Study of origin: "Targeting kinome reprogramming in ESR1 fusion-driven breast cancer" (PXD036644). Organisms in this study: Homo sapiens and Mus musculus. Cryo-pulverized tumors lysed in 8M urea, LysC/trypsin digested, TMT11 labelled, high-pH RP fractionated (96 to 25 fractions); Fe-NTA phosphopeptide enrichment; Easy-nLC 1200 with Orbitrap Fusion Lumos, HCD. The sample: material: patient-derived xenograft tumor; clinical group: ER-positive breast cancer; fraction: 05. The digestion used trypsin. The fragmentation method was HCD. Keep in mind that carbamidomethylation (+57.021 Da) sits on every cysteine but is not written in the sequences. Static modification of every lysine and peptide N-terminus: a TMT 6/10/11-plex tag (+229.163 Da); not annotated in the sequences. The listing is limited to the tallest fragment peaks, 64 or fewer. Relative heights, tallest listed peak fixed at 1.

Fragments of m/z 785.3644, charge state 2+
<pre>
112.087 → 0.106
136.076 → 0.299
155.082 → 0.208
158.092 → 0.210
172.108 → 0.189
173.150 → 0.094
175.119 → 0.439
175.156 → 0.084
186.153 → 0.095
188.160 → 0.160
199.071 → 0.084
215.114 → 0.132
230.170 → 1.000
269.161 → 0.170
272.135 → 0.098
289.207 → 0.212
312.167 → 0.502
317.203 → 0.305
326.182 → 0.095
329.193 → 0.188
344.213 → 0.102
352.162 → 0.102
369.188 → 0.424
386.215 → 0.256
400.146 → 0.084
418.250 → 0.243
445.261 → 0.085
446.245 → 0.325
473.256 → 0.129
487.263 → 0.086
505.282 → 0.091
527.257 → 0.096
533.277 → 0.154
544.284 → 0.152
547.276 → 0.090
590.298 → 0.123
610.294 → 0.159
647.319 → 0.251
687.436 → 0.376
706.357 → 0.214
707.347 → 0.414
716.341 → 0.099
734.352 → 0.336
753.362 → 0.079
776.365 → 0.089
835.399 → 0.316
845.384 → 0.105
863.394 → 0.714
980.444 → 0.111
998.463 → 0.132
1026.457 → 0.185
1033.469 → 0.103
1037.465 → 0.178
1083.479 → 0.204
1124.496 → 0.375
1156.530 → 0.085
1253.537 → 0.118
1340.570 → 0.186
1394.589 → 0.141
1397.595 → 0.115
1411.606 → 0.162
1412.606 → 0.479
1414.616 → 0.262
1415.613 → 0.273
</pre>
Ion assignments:
175.12,y1
329.19,y3
386.22,y4
487.26,y5
544.28,y6
707.35,y7
980.44,y10
1037.47,y11
1124.50,y12
1253.54,y13
317.20,b1
446.25,b2
533.28,b3
590.30,b4
647.32,b5
734.35,b6
863.39,b7
1026.46,b8
1083.48,b9
158.09,y1-17
215.11,y2-17
312.17,y3-17
369.19,y4-17
527.26,y6-17
716.34,b6-18
845.38,b7-18
289.21,a1
418.25,a2
505.28,a3
706.36,a6
835.40,a7
998.46,a8
776.37,parent-18^2
155.08,int. GP
112.09,immonium R-17
136.08,immonium Y
230.17,whole tag
Best hit: SESGGSEYGTGPGR, probability 0.90
Molecular formula: C61[13C]4H101N18[15N]O26; Theoretical neutral mass: 1568.7270 Da; Cleavages seen: 12 of 13; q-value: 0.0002; Order not fixed by the main ion series: P12-G13